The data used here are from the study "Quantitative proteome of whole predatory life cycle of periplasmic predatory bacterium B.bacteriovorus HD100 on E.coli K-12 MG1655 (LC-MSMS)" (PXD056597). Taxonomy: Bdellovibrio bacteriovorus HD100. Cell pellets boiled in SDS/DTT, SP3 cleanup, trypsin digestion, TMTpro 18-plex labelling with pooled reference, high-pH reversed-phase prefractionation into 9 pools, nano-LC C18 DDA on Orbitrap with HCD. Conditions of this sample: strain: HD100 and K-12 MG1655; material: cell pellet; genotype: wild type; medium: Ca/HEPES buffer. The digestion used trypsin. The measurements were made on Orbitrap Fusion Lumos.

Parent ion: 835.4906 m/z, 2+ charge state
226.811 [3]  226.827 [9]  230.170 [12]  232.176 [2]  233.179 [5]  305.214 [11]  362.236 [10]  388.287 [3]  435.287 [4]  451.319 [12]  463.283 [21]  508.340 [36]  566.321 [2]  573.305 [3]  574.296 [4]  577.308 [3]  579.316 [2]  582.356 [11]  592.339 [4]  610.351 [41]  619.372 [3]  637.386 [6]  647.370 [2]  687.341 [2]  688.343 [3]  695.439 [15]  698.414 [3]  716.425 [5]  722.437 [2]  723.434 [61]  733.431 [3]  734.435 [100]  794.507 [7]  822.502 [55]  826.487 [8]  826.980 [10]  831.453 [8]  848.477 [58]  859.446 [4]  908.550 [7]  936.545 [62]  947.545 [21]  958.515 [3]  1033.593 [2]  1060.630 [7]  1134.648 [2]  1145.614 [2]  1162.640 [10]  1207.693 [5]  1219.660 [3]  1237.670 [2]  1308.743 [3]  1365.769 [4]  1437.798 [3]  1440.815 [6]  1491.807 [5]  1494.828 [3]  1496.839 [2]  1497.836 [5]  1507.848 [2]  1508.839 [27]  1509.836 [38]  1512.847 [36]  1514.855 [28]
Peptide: (tmtpro)-GTFLVNPEGK(tmtpro)
Probability: 99%
Modified residues: a TMTpro tag on the N-terminus and a TMTpro tag on K10
Precursor error: -1.8 ppm
Bonds covered: 9 of 9
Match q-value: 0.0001
Protein's organism: Bdellovibrio bacteriovorus
Precursor neutral mass: 1668.967 Da
What each peak is: y1 = 451.319 | y2 = 508.340 | y3 = 637.386 | y4 = 734.435 | y5 = 848.477 | y6 = 947.545 | y7 = 1060.630 | y8 = 1207.693 | y9 = 1308.743 | b1 = 362.236 | b2 = 463.283 | b3 = 610.351 | b4 = 723.434 | b5 = 822.502 | b6 = 936.545 | b7 = 1033.593 | b8 = 1162.640 | b9 = 1219.660 | y3-H2O = 619.372 | y4-H2O = 716.425 | y5-NH3 = 831.453 | b3-H2O = 592.339 | b8-NH3 = 1145.614 | a2 = 435.287 | a3 = 582.356 | a4 = 695.439 | a5 = 794.507 | a6 = 908.550 | a8 = 1134.648 | prec-H2O++ = 826.487 | prec-NH3++ = 826.980 | intact tag = 305.214